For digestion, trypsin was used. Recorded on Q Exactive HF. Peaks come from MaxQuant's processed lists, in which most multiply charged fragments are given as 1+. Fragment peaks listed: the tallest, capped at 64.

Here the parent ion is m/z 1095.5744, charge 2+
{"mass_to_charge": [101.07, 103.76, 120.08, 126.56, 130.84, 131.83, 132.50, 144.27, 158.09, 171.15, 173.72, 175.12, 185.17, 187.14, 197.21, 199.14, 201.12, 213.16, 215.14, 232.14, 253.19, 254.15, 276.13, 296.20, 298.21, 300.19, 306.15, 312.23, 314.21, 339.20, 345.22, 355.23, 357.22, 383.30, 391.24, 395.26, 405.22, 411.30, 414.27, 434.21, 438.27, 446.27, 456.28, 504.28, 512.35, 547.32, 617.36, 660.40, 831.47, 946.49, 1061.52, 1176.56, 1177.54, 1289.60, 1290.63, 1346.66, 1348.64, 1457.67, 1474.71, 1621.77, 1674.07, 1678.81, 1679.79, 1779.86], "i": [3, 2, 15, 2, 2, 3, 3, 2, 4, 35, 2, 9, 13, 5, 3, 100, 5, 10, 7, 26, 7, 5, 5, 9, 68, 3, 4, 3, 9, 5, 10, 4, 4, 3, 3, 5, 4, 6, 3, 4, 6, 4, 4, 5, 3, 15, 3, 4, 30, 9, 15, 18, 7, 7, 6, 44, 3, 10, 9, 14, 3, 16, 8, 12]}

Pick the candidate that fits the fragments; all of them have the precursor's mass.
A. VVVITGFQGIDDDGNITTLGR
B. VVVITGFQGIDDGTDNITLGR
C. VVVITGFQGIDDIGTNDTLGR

Final answer: A, VVVITGFQGIDDDGNITTLGR.

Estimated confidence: 99%
Assignments:
101.07 Imm-Q
120.08 Imm-F
158.09 y1-NH3
171.15 a2
175.12 y1
185.17 internal VI-CO
187.14 internal IT-CO
199.14 b2
213.16 internal VI
215.14 internal IT
232.14 y2
276.13 internal FQ
296.20 internal VIT-H2O
298.21 b3
306.15 internal TGF
312.23 internal VVI
314.21 internal VIT
345.22 y3
383.30 a4
411.30 b4
434.21 internal TGFQ
446.27 y4
512.35 b5
547.32 y5
660.40 y6
831.47 y8
946.49 y9
1061.52 y10
1176.56 y11
1346.66 y13
1457.67 y14-NH3
1474.71 y14
1621.77 y15
1678.81 y16
1779.86 y17